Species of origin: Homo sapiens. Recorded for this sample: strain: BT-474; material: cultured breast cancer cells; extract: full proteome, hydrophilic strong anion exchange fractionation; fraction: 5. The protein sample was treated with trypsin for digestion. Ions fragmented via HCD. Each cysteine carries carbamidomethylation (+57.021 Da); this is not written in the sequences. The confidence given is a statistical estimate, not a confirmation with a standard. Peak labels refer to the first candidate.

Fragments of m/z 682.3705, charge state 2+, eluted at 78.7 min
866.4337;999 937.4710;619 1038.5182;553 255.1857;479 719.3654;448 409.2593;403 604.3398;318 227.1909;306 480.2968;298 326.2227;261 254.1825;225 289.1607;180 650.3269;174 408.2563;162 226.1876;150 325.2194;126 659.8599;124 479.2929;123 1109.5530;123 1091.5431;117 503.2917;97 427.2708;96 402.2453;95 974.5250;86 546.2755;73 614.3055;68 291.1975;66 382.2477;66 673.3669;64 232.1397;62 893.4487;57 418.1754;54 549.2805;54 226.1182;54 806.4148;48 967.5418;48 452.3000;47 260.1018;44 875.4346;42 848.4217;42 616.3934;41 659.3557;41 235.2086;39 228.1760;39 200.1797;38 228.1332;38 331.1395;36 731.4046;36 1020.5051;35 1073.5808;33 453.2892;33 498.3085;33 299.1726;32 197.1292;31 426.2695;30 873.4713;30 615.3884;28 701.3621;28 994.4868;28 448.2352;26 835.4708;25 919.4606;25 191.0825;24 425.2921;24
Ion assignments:
866.43  y8
937.47  y9
1038.52  y10
719.37  y7
604.34  y6
289.16  y3
1109.55  y11
1091.54  y11-H2O
503.29  y5
402.25  y4
546.28  y11-H2O++
232.14  y2
848.42  y8-H2O
228.13  internal LGG
1020.51  y10-H2O
701.36  y7-H2O
919.46  y9-H2O
Peptide call: [Acetyl]-VLATAFDTTLGGR
Conf.: 0.90
PTMs: acetylation on the N-terminus; Elemental formula: C60H98N16O20; Monoisotopic mass: 1362.7143 Da; Precursor error: +8.9 ppm; Explained intensity: 47%; Protein match: Heat shock 70 kDa protein 4 (HSPA4, P34932); Position in protein: 222-234; Protein's organism: Homo sapiens; Measured neutral mass: 1362.726 Da